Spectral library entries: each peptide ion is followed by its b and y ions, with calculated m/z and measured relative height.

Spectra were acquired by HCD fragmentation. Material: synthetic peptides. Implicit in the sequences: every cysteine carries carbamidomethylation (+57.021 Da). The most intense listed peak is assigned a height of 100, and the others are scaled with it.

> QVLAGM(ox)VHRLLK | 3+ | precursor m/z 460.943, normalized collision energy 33
{147.113, 31.6} (y(1)), {228.134, 10.3} (b(2)), {260.197, 11.1} (y(2)), {333.724, 9.3} (y(5)²⁺), {341.218, 2.0} (b(3)), {373.281, 4.8} (y(3)),
{383.258, 9.8} (y(6)²⁺), {456.776, 9.7} (y(7)²⁺), {485.287, 48.6} (y(8)²⁺), {520.805, 100.0} (y(9)²⁺), {529.382, 17.5} (y(4)), {561.316, 2.3} (b(10)²⁺),
{577.347, 57.2} (y(10)²⁺), {617.858, 4.0} (b(11)²⁺), {626.882, 3.5} (y(11)²⁺), {666.441, 37.3} (y(5)), {765.509, 19.8} (y(6)), {969.566, 5.1} (y(8)),
{1040.603, 2.9} (y(9))

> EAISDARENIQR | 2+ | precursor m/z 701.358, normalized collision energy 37
{175.119, 37.1} (y(1)), {201.087, 29.7} (b(2)), {303.178, 6.5} (y(2)), {314.171, 4.2} (b(3)), {401.203, 0.6} (b(4)), {408.228, 1.8} (y(6)²⁺),
{416.262, 3.9} (y(3)), {443.746, 100.0} (y(7)²⁺), {501.260, 4.2} (y(8)²⁺), {516.230, 0.8} (b(5)), {530.305, 13.1} (y(4)), {544.776, 3.0} (y(9)²⁺),
{550.273, 0.8} (b(10)²⁺), {601.318, 3.9} (y(10)²⁺), {636.836, 14.8} (y(11)²⁺), {659.347, 16.3} (y(5)), {743.368, 4.5} (b(7)), {872.411, 4.1} (b(8)),
{886.485, 2.3} (y(7)), {986.454, 10.5} (b(9)), {1088.544, 1.7} (y(9)), {1099.538, 5.4} (b(10)), {1227.596, 10.2} (b(11))

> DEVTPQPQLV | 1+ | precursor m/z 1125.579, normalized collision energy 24
{344.145, 1.1} (b(3)), {445.193, 7.9} (b(4)), {456.282, 62.8} (y(4)), {542.246, 0.7} (b(5)), {584.340, 1.4} (y(5)), {670.304, 15.0} (b(6)),
{681.393, 100.0} (y(6)), {767.357, 1.4} (b(7)), {782.441, 14.1} (y(7)), {881.509, 4.1} (y(8)), {895.416, 7.1} (b(8)), {1008.500, 23.5} (b(9))

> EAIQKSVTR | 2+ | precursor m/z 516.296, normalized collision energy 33
{175.119, 19.7} (y(1)), {201.087, 44.5} (b(2)), {276.167, 8.4} (y(2)), {314.171, 9.4} (b(3)), {359.714, 11.3} (y(6)²⁺), {375.235, 9.8} (y(3)),
{416.256, 40.2} (y(7)²⁺), {442.230, 3.3} (b(4)), {451.775, 36.0} (y(8)²⁺), {462.267, 85.1} (y(4)), {590.362, 98.9} (y(5)), {718.421, 100.0} (y(6)),
{831.505, 27.7} (y(7))

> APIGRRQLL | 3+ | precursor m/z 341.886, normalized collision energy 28
{132.102, 2.0} (y(1)), {169.097, 2.0} (b(2)), {245.186, 0.6} (y(2)), {265.176, 0.9} (y(4)²⁺), {371.738, 42.1} (y(6)²⁺), {428.280, 100.0} (y(7)²⁺),
{476.806, 90.3} (y(8)²⁺), {529.346, 0.9} (y(4)), {742.468, 0.6} (y(6)), {855.552, 0.3} (y(7))

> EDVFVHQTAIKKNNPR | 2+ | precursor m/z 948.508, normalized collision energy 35
{175.119, 6.9} (y(1)), {245.077, 51.3} (b(2)), {272.172, 25.5} (y(2)), {344.145, 96.3} (b(3)), {386.215, 11.1} (y(3)), {491.214, 41.9} (b(4)),
{500.258, 22.2} (y(4)), {585.341, 13.3} (y(10)²⁺), {590.282, 14.8} (b(5)), {628.353, 36.5} (y(5)), {653.871, 99.7} (y(11)²⁺), {703.405, 27.2} (y(12)²⁺),
{727.341, 22.4} (b(6)), {756.448, 46.7} (y(6)), {776.939, 23.4} (y(13)²⁺), {826.473, 28.2} (y(14)²⁺), {855.400, 17.6} (b(7)), {869.532, 26.7} (y(7)),
{883.987, 2.8} (y(15)²⁺), {940.569, 47.1} (y(8)), {956.447, 6.9} (b(8)), {1027.484, 5.6} (b(9)), {1041.616, 100.0} (y(9)), {1140.568, 4.9} (b(10)),
{1169.675, 91.1} (y(10)), {1268.663, 1.4} (b(11)), {1306.734, 91.9} (y(11)), {1405.802, 18.6} (y(12)), {1552.871, 4.7} (y(13))

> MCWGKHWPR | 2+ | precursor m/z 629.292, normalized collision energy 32
{175.119, 37.0} (y(1)), {272.172, 70.7} (y(2)), {292.078, 62.4} (b(2)), {362.206, 4.3} (y(5)²⁺), {390.717, 9.6} (y(6)²⁺), {458.251, 54.2} (y(3)),
{478.158, 6.2} (b(3)), {483.756, 38.9} (y(7)²⁺), {535.179, 5.0} (b(4)), {563.772, 58.5} (y(8)²⁺), {595.310, 69.6} (y(4)), {723.405, 19.3} (y(5)),
{780.426, 75.9} (y(6)), {966.506, 100.0} (y(7)), {986.412, 16.1} (b(7)), {1126.536, 20.8} (y(8))

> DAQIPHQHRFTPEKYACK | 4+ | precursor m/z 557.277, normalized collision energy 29
{147.113, 7.4} (y(1)), {187.071, 14.6} (b(2)), {271.126, 1.5} (y(4)²⁺), {307.143, 4.0} (y(2)), {315.130, 22.3} (b(3)), {335.173, 1.5} (y(5)²⁺),
{378.181, 3.6} (y(3)), {428.214, 2.5} (b(4)), {448.221, 2.9} (y(7)²⁺), {476.909, 1.7} (b(12)³⁺), {479.575, 0.7} (y(11)³⁺), {522.261, 0.8} (y(12)³⁺),
{525.267, 1.4} (b(5)), {541.244, 6.4} (y(4)), {562.622, 1.4} (b(14)³⁺), {567.947, 22.1} (y(13)³⁺), {600.298, 100.0} (y(14)³⁺), {637.993, 16.9} (y(15)³⁺),
{650.329, 1.3} (y(10)²⁺), {662.326, 0.8} (b(6)), {666.334, 1.0} (b(11)²⁺), {669.339, 4.9} (y(5)), {680.679, 5.4} (y(16)³⁺), {704.358, 1.3} (y(17)³⁺),
{714.860, 5.6} (b(12)²⁺), {718.859, 3.5} (y(11)²⁺), {779.381, 1.3} (b(13)²⁺), {782.888, 7.9} (y(12)²⁺), {843.429, 0.8} (b(14)²⁺), {851.418, 2.9} (y(13)²⁺),
{895.434, 3.0} (y(7)), {899.944, 8.5} (y(14)²⁺)

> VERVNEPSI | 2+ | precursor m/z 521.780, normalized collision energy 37
{132.102, 19.0} (y(1)), {219.134, 13.6} (y(2)), {229.118, 6.7} (b(2)), {299.669, 2.7} (b(5)²⁺), {316.187, 22.9} (y(3)), {364.190, 4.5} (b(6)²⁺),
{385.219, 16.1} (b(3)), {412.717, 2.5} (b(7)²⁺), {484.288, 5.3} (b(4)), {598.331, 31.4} (b(5)), {727.373, 100.0} (b(6)), {814.442, 5.6} (y(7)),
{824.426, 2.7} (b(7)), {911.458, 15.1} (b(8)), {943.484, 5.1} (y(8))